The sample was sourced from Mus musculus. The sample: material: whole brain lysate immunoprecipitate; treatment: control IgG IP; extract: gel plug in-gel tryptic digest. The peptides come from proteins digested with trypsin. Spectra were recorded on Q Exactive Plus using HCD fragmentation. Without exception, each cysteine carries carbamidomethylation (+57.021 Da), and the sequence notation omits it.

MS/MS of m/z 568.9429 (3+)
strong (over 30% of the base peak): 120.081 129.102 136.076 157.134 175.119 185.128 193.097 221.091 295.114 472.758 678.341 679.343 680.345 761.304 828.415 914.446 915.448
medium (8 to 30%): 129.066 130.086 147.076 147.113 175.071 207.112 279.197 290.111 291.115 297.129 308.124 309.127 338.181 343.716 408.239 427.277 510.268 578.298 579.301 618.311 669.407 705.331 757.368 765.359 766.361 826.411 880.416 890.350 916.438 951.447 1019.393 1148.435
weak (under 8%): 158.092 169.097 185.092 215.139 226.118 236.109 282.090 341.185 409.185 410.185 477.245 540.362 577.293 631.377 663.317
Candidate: SSGREEDEEELLRR [90%]
Formula: C67H113N23O29
Mass error: -0.3 ppm
Share of listed intensity explained: 25%
Bonds covered: 6 of 13
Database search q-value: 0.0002
Organism: Mus musculus
Neutral mass: 1703.807 Da
Order not fixed by the main ion series: G3-D7, L11-R13
Ions assigned: 175.119 y(1); 279.197 y(4)++; 343.716 y(5)++; 408.239 y(6)++; 472.758 y(7)++; 175.071 b(2); 761.304 b(7); 890.350 b(8); 1019.393 b(9); 1148.435 b(10); 158.092 y(1)-NH3; 427.277 y(3)-NH3; 540.362 y(4)-NH3; 669.407 y(5)-NH3; 757.368 y(12)-NH3++; 147.076 a(2)